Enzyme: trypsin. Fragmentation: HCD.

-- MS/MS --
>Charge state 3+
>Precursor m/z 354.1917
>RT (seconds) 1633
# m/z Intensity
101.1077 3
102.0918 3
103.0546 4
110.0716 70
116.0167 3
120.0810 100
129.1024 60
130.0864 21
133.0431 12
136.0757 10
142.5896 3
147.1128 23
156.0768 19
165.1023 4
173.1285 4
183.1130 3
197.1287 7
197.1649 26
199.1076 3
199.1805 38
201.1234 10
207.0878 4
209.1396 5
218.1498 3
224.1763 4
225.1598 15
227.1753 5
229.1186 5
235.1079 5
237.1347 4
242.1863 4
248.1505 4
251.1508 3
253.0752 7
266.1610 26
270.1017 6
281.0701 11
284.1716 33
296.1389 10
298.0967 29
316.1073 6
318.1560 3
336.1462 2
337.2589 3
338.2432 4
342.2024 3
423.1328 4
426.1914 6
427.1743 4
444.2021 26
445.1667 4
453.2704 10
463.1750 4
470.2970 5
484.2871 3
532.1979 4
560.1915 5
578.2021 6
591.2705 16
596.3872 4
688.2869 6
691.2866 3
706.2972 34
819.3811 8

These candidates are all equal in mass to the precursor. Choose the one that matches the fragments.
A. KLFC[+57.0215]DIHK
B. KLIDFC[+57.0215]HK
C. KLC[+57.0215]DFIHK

Answer: B
Count of matched b and y ions: 5 for A, 10 for B and 5 for C.

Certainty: 0.99
Ion assignments:
101.1077 a1
110.0716 Imm-H
120.0810 Imm-F
129.1024 y1-18
130.0864 y1-17
133.0431 Imm-C(cam)
142.5896 y2(2+)
147.1128 y1
199.1805 internal LI-28
201.1234 internal ID-28
224.1763 b2-18
225.1598 b2-17
227.1753 internal LI
229.1186 internal ID
242.1863 b2
266.1610 y2-18
270.1017 internal C[+57.0215]H-28
284.1716 y2
296.1389 y4(2+)
298.0967 internal C[+57.0215]H
337.2589 b3-18
338.2432 b3-17
342.2024 internal LID
423.1328 internal DFC[+57.0215]
426.1914 y3-18
427.1743 y3-17
444.2021 y3
445.1667 internal FC[+57.0215]H
453.2704 b4-17
470.2970 b4
560.1915 internal DFC[+57.0215]H
591.2705 y4
688.2869 y5-18
706.2972 y5
819.3811 y6